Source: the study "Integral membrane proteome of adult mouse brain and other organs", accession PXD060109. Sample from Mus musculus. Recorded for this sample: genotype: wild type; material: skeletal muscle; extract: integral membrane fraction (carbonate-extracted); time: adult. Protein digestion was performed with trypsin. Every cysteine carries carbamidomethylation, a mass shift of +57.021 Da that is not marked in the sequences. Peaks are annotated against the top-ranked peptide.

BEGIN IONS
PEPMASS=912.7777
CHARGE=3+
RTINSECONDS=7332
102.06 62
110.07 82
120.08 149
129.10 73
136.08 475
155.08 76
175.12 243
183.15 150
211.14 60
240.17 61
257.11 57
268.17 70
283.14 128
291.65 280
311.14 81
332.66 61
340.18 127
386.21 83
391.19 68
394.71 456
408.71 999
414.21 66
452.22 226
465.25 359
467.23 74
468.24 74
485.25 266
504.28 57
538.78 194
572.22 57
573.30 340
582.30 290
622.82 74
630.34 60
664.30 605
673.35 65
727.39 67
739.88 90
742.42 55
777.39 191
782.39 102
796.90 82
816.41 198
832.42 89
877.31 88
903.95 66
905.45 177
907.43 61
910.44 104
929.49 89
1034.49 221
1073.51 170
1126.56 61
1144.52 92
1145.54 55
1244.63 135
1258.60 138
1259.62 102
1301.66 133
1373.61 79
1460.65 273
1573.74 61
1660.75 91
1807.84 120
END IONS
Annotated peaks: 175.12: y1 +R, 391.19: y3 +TD, 504.28: y4 +L, 782.39: y6 +FM, 910.44: y7 +Q, 1073.51: y8 +Y, 1258.60: y10 +NA, 1373.61: y11 +D, 1460.65: y12 +S, 1573.74: y13 +I, 1660.75: y14 +S, 1807.84: y15 +F, 1126.56: y19++, 414.21: b3 +RQE, 485.25: b4 +A, 582.30: b5 +P, 291.65: b5++, 340.18: b6++ +P, 816.41: b7 +H, 408.71: b7++, 929.49: b8 +I, 465.25: b8++, 538.78: b9++ +F, 739.88: b13++, 796.90: b14++ +N, 832.42: b15++ +A, 467.23: b4-H2O, 283.14: b5-NH3++, 573.30: b10-H2O++, 630.34: b11-NH3++, 673.35: b12-H2O++, 386.21: a3, 102.06: E immonium, 110.07: H immonium, 120.08: F immonium, 136.08: Y immonium
Best candidate: RQEAPPHIFSISDNAYQFMLTDR
Certainty: 0.99
Runners-up: none
Formula: C121H182N34O37S; Precursor mass error: -0.5 ppm; Matched intensity: 63%; Observed mass: 2735.311 Da